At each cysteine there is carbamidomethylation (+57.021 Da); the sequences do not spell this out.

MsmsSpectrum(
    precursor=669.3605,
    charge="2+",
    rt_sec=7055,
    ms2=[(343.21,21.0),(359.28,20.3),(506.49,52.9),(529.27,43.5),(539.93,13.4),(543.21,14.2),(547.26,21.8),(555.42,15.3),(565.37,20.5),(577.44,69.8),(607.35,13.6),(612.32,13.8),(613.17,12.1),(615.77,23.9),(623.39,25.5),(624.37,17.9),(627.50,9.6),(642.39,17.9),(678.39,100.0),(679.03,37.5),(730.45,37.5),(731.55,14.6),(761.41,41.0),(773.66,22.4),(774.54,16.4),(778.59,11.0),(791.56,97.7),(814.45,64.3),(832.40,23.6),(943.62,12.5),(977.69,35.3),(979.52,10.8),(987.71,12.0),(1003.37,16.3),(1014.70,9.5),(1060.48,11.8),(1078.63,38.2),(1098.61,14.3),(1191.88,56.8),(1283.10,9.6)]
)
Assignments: y3+ +VLK = 359.28, y4+ +F = 506.49, y5+ +A = 577.44, y6+ +T = 678.39, y7+ +L = 791.56, y8+ +W = 977.69, y9+ +T = 1078.63, y9++ = 539.93, b5+ = 547.26, b7+ +LT = 761.41, b8+ +A = 832.40, b9+ +F = 979.52, b4-H2O+ = 343.21, b5-H2O+ = 529.27, b6-H2O+ = 642.39, b8-H2O+ = 814.45, b10-H2O+ = 1060.48
First choice: [Formyl]-GSSTWLTAFVLK (likely) / GSST[Formyl]WLTAFVLK (long shot) / GS[Formyl]STWLTAFVLK (long shot) / GSS[Formyl]TWLTAFVLK (long shot)
Same sequence; the site is what is uncertain.
Protein's organism: Homo sapiens

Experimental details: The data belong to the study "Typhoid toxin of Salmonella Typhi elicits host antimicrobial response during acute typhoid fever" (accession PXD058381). This one is from Homo sapiens. Experimental condition: material: blood plasma, immunodepleted of 14 abundant proteins. The digestion used trypsin. Fragmentation was carried out by CID, with LTQ Orbitrap Elite as the instrument. MS2 resolution: low (0.5 m/z tolerance).